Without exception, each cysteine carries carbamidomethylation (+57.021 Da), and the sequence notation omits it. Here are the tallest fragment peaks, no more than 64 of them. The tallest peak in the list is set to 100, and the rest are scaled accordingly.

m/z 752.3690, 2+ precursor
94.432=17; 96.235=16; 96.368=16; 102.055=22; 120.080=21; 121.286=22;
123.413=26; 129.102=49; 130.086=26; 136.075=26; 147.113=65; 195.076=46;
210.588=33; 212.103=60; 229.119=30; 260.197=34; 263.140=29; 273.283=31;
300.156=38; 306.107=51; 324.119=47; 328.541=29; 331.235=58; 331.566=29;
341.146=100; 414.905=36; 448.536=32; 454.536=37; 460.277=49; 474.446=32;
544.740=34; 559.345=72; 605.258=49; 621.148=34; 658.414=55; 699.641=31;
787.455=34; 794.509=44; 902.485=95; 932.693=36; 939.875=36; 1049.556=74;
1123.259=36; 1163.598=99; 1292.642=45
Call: NPENFDEVVEALK (confident)
Mods: none
Molecular formula: C66H102N16O24
Intensity explained: 59%
Observed mass: 1502.723 Da
Stretches of unproven order: N1-P2
Marked peaks: 102.055 -> imm. E; 120.080 -> imm. F; 129.102 -> y1-H2O+; 130.086 -> y1-NH3+; 147.113 -> y1+; 195.076 -> b2-NH3+; 212.103 -> b2+; 229.119 -> internal EV; 260.197 -> y2+; 300.156 -> internal VEA; 324.119 -> b3-NH3+; 331.235 -> y3+; 341.146 -> b3+; 460.277 -> y4+; 559.345 -> y5+; 658.414 -> y6+; 787.455 -> y7+; 902.485 -> y8+; 1049.556 -> y9+; 1163.598 -> y10+; 1292.642 -> y11+

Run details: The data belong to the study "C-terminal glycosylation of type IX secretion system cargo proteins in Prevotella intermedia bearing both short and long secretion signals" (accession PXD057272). The sample analysed here came from Prevotella intermedia ATCC 25611 = DSM 20706. Conditions of this sample: strain: ATCC 25611; medium: brain-heart infusion and tryptic soy broth with hemin, vitamin K and cysteine; time: 24 h growth. The digesting enzyme was trypsin. The experiment used Orbitrap Fusion Lumos as its mass spectrometer.